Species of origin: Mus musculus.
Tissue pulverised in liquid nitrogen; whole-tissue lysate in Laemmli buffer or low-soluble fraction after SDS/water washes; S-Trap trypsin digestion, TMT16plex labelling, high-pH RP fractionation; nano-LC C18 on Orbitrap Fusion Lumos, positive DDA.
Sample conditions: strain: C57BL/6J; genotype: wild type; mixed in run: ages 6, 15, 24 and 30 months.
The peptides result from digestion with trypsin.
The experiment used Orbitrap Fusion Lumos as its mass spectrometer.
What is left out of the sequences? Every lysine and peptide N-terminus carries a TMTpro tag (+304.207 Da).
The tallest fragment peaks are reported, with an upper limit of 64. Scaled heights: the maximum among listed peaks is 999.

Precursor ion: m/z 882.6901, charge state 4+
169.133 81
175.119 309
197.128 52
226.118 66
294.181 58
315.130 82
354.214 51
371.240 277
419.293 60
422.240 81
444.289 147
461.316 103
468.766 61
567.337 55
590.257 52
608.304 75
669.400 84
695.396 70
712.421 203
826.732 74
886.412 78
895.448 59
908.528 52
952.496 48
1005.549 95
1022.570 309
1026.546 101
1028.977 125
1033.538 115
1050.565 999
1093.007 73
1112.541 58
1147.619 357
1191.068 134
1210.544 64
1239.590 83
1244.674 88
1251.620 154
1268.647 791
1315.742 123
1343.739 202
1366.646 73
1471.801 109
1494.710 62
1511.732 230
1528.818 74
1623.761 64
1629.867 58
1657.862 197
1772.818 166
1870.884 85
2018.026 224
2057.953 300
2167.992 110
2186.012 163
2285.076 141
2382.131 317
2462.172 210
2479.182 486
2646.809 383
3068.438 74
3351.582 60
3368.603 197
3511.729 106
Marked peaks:
175.119,y1 +R
371.240,y3 +PV
712.421,y6 +QGR
1026.546,y10
1268.647,y12 +NQ
1511.732,y15 +GAD
886.412,y17^2 +ME
1870.884,y18 +V
1028.977,y20^2 +GE
1093.007,y21^2 +Q
1191.068,y23^2 +PV
1239.590,y24^2 +P
826.732,y24^3
461.316,b1 +R
468.766,b5^2
1050.565,b6 +N
1147.619,b7 +P
1244.674,b8 +P
1343.739,b9 +V
1471.801,b10 +Q
1528.818,b11 +G
1657.862,b12 +E
354.214,y3-17
567.337,y5-17
695.396,y6-17
952.496,y9-17
1366.646,y13-17
1494.710,y15-17
1623.761,y16-17
2167.992,y21-17
669.400,b3-17
1033.538,b6-17
1022.570,a6
1315.742,a9
1629.867,a12
169.133,int(PV-28)
197.128,int(PV)
226.118,int(PQ)
294.181,int(PPV)
315.130,int(QGE)
422.240,int(PPVQ)
590.257,int(PQYSN)
608.304,int(PPVQGE)
Putative peptide: RPQYSNPPVQGEVMEGADNQGAGEQGRPVR 0.99
Share of listed intensity explained: 65% | Protein: Y-box-binding protein 1 (Ybx1, P62960) | Protein positions: 203-232 | Species: Mus musculus | Order not fixed by the main ion series: P2-S5, M14-E15, G16-D18, N19-Q20, G21-E24, Q25-R27, P28-V29